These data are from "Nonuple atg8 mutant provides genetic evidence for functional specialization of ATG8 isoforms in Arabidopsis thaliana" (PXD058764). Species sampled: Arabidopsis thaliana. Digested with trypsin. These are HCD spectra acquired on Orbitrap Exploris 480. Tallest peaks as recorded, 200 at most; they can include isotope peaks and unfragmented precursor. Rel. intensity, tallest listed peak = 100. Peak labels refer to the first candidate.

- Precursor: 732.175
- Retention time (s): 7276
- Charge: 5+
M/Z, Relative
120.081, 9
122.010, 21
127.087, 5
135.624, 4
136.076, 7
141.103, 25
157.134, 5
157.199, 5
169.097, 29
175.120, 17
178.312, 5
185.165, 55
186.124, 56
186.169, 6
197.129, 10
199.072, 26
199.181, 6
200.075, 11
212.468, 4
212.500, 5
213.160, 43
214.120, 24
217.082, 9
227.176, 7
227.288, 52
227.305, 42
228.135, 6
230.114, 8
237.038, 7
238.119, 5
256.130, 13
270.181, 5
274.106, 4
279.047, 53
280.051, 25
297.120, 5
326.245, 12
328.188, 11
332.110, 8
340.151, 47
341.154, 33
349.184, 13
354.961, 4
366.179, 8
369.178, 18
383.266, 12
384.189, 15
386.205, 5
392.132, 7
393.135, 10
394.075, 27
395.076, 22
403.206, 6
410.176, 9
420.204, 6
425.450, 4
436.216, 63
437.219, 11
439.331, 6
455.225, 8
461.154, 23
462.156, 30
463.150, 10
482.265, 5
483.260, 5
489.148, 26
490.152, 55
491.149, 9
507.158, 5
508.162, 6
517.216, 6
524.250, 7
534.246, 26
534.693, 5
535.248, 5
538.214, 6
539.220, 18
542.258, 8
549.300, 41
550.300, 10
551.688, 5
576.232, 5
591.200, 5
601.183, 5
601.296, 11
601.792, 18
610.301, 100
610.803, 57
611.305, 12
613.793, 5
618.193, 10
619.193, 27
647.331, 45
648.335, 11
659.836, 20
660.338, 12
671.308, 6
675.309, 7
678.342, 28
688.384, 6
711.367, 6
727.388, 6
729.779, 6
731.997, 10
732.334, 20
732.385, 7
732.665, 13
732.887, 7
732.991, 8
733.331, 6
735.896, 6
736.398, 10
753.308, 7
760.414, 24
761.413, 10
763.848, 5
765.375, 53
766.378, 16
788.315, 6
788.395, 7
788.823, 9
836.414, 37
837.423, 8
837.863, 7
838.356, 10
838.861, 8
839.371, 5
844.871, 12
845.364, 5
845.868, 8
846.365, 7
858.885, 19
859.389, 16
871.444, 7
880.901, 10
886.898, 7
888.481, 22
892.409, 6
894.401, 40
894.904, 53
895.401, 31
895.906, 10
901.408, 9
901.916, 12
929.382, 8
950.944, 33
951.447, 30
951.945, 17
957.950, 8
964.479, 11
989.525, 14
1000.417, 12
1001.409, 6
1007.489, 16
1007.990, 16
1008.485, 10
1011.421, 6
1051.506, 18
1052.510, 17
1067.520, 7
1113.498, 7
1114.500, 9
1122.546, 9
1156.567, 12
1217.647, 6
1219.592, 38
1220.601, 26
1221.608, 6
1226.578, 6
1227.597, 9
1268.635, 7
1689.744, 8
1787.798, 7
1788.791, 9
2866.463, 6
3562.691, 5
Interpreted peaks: y1 +R (175.120) | y3 +SS (349.184) | y4 +S (436.216) | y5 +I (549.300) | y6 +E (678.342) | y7 +S (765.375) | y8 +A (836.414) | y9 +Q (964.479) | y10 +S (1051.506) | y11 +A (1122.546) | y12 +P (1219.592) | y12^2 (610.301) | y13^2 +V (659.836) | b2 +IV (213.160) | b3 +D (328.188) | b6 +ESM (675.309) | b7 +I (788.395) | b15^2 (858.885) | b16 +A (1787.798) | b16^2 (894.401) | b17^2 +I (950.944) | b18^2 +L (1007.489) | y12-H2O^2 (601.296) | y12-NH3^2 (601.792) | a2 (185.165) | int PAS-H2O (238.119) | int PAS (256.130) | int LLV (326.245) | int DES (332.110) | int PASQ (384.189) | int ILLV (439.331) | int PASQA (455.225) | int DESM (463.150) | int PASQAS (542.258) | immonium Y (136.076) | a2+i (186.169) | y4+i (437.219) | y5+i (550.300) | y12^2+i (610.803) | y12^2+2i (611.305) | y13^2+i (660.338) | y7+i (766.378) | y8+i (837.423) | b15^2+i (859.389) | b16^2+i (894.904) | b16^2+2i (895.401) | b16^2+3i (895.906) | b17^2+i (951.447) | b17^2+2i (951.945) | b18^2+i (1007.990) | b18^2+2i (1008.485) | y10+i (1052.510) | y12+i (1220.601) | y12+2i (1221.608) | b16+i (1788.791)
Assignment: IVDESMIAEYAQHNDAILLVIVPASQASEISSSR 99%
Calculated monoisotopic mass: 3655.8403 Da; Neutral mass: 3655.839 Da; Order taken from the database: I1-V2, E4-M6, A8-D15, L19-I21